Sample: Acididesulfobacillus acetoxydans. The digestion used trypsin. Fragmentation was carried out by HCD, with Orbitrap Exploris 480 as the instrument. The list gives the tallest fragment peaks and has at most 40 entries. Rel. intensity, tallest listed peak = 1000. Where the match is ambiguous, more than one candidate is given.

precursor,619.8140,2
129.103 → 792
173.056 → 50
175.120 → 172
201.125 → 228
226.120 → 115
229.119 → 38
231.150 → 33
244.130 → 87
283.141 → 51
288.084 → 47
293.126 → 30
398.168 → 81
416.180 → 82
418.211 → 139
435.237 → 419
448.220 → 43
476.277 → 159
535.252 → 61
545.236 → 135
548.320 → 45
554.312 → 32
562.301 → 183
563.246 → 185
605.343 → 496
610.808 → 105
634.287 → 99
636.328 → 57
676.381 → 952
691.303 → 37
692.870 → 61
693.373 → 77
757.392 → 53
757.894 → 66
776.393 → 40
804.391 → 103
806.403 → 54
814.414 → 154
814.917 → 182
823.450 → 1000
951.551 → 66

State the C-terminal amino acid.
R = arginine.

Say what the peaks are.
175.120 is y1 | 435.237 is y3 | 548.320 is y4 | 605.343 is y5 | 676.381 is y6 | 823.450 is y7 | 951.551 is y8 | 476.277 is y8++ | 562.301 is y10++ | 173.056 is b2 | 288.084 is b3 | 416.180 is b4 | 563.246 is b5 | 634.287 is b6 | 691.303 is b7 | 804.391 is b8 | 418.211 is y3-NH3 | 398.168 is b4-H2O | 545.236 is b5-H2O | 535.252 is a5 | 776.393 is a8 | 610.808 is prec-H2O++ | 244.130 is internal-DK | 448.220 is internal-GDKF

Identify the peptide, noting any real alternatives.
- DGDKFAGIPYR	99%